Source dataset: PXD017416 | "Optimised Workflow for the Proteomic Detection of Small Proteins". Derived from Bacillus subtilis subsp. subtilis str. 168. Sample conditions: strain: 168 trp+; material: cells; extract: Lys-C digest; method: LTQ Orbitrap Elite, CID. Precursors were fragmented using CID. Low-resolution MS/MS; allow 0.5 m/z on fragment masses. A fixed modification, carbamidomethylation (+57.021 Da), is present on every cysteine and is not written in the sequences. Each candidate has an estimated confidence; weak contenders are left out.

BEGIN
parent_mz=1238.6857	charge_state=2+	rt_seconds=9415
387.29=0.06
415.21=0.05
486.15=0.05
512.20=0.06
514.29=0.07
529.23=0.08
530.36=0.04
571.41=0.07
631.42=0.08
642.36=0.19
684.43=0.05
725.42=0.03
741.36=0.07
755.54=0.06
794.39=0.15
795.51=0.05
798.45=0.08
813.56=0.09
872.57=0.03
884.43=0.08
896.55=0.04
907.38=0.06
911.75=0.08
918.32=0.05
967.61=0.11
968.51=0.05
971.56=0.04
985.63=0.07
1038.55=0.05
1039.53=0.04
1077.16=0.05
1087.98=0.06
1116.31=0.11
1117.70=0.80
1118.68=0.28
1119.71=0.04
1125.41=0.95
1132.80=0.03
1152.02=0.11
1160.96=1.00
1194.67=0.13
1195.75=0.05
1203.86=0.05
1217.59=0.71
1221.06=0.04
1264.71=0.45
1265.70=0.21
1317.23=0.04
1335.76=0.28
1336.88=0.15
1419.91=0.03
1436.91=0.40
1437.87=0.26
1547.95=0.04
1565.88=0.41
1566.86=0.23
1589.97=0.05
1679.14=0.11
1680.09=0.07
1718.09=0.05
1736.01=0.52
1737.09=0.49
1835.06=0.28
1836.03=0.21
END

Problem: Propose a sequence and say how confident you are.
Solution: [Carbamyl]-LAPFGIVGLETAFPLLYTHFVK
Chance of being right: 85%

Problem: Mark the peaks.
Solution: b5 (529.23) | y4 (530.36) | y5 (631.42) | b6 (642.36) | b7 (741.36) | y6 (794.39) | y6 isotope (795.51) | b8 (798.45) | b9 (911.75) | b20++ or y20-H2O++ (1116.31) | y9 (1117.70) | y9 isotope (1118.68) | y20++ (1125.41) | y21++ (1160.96) | b12-H2O (1194.67) | b12-H2O isotope (1195.75) | y10 (1264.71) | y10 isotope (1265.70) | y11 (1335.76) | y11 isotope (1336.88) | y12-NH3 (1419.91) | y12 (1436.91) | y12 isotope (1437.87) | y13-H2O (1547.95) | y13 (1565.88) | y13 isotope (1566.86) | y14 (1679.14) | y14 isotope (1680.09) | y15-H2O (1718.09) | y15 (1736.01) | y15 isotope (1737.09) | y16 (1835.06) | y16 isotope (1836.03)

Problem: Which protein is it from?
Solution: Dihydroorotase (pyrC, P25995), residues 319 to 340.

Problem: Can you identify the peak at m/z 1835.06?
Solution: m/z 1835.06 is y16: the last 16 residues (VGLETAFPLLYTHFVK), charge 1+.

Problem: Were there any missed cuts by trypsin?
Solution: No missed cleavages.

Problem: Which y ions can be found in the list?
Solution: y4, y5, y6, y9, y10, y11, y12, y13, y14, y15, y16, y20 and y21.